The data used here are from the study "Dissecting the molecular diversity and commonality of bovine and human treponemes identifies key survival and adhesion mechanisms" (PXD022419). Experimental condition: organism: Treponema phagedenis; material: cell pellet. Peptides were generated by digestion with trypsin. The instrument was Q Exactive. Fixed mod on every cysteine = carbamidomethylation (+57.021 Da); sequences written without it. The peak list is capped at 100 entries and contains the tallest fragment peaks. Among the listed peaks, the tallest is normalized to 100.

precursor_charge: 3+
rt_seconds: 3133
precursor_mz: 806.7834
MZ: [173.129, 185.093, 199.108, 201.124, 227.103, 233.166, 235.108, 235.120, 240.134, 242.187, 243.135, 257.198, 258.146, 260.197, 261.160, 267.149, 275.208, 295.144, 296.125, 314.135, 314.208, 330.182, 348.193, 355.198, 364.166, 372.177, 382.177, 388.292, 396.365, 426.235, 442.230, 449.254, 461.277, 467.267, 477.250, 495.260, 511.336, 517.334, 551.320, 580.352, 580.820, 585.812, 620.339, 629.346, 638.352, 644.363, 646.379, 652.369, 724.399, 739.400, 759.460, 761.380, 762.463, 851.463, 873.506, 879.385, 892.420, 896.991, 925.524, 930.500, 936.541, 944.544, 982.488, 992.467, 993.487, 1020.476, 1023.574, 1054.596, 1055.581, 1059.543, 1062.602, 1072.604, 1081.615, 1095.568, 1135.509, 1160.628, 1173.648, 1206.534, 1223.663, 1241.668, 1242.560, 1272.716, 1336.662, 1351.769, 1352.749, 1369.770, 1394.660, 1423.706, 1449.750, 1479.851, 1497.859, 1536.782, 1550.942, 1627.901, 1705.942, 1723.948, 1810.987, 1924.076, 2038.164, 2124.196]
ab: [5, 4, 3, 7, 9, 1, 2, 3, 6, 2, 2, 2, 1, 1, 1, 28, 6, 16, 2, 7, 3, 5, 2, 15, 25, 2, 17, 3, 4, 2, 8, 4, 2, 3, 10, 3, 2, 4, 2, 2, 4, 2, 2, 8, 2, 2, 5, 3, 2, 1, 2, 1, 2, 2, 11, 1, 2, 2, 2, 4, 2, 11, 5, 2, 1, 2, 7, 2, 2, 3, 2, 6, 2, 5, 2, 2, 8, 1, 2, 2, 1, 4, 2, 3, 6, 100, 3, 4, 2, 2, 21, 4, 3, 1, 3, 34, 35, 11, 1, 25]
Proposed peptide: FFSLISPEKPVTQANIEEIKK
Estimated probability: 0.99
Chemical formula: C112H180N26O33 | Calculated monoisotopic mass: 2417.3206 Da | Mass error: +3.2 ppm | Intensity explained: 82% | Backbone bonds with an ion: 17 of 20 | Protein match: Diguanylate cyclase (GGDEF) domain protein (FUT82_10850, A0A0B7GT23) | Residues: 50-70 | Neutral mass: 2417.328 Da
Explained peaks: y12 1369.770, y16 1810.987, y15 1723.948, a2 267.149, b3-H2O 364.166, y19 2124.196, y13 1497.859, b3 382.177, b2 295.144, internal PEK 355.198, y17 1924.076, y8 944.544, y7 873.506, b4-H2O 477.250, internal PE 227.103, internal SPEK 442.230, y5-NH3 629.346, y10 1173.648, internal SPE 314.135, internal SL 201.124, internal EK-H2O 240.134, y2 275.208, y12-NH3 1352.749, y9 1072.604, y5 646.379, internal SL-CO 173.129, internal FSL-H2O 330.182, internal SP 185.093, y11 1272.716, y4 517.334, internal PEKPVT 652.369, b4 495.260, y12-H2O 1351.769, internal SLI 314.208, y3 388.292, y15-H2O 1705.942, a4 467.267, internal PE-CO 199.108, y9-H2O 1054.596, internal PEKPV 551.320, y6 759.460, y13-H2O 1479.851, internal FSL 348.193, internal IK 242.187, internal FSLI 461.277, y9-NH3 1055.581, y2-H2O 257.198, internal FS 235.108, y19++ 1062.602, internal SPE-H2O 296.125, internal IE 243.135, y16-H2O++ 896.991, internal IEE 372.177, internal PVTQ 426.235, internal EK 258.146